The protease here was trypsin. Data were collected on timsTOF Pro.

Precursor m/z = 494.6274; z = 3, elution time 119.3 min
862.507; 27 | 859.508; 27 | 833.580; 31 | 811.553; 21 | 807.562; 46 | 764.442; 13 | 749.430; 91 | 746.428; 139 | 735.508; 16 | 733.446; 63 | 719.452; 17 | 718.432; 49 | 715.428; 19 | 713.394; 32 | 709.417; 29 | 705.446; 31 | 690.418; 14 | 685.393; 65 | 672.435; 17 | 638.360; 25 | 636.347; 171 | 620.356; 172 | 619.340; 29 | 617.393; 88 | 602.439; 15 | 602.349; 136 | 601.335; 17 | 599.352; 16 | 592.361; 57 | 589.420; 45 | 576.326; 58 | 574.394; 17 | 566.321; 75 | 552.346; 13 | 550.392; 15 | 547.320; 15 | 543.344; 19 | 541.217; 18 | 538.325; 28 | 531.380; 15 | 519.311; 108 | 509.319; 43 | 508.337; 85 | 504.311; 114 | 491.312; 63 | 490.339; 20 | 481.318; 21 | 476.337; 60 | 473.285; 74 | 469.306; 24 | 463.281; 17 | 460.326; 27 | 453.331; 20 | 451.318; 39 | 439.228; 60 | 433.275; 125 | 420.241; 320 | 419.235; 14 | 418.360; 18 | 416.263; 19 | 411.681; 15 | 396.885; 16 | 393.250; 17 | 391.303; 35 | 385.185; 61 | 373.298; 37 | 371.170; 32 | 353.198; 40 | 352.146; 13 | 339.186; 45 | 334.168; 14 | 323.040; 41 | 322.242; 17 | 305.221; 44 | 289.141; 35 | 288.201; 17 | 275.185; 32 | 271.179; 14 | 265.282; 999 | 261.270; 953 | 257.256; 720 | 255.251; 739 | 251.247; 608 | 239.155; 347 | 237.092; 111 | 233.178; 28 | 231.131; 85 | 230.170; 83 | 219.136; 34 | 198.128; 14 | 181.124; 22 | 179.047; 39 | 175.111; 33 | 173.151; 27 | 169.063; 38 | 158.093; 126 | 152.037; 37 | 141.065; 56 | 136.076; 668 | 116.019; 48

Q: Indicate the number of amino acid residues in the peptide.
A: Number of residues: 10.

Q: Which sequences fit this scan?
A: [TMTpro]-DVTLLYGQLR
Conf.: 0.99

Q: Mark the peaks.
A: 136.076 imm. Y, 158.093 y1-NH3, 271.179 y2-NH3, 288.201 y2, 416.263 y3, 420.241 b1, 473.285 y4, 491.312 a2, 519.311 b2, 592.361 a3, 602.349 b3-H2O, 620.356 b3, 636.347 y5, 705.446 a4, 715.428 b4-H2O, 733.446 b4, 749.430 y6, 862.507 y7

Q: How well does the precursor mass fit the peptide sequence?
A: Calculation gives m/z 494.6264, hence an error of +2.0 ppm.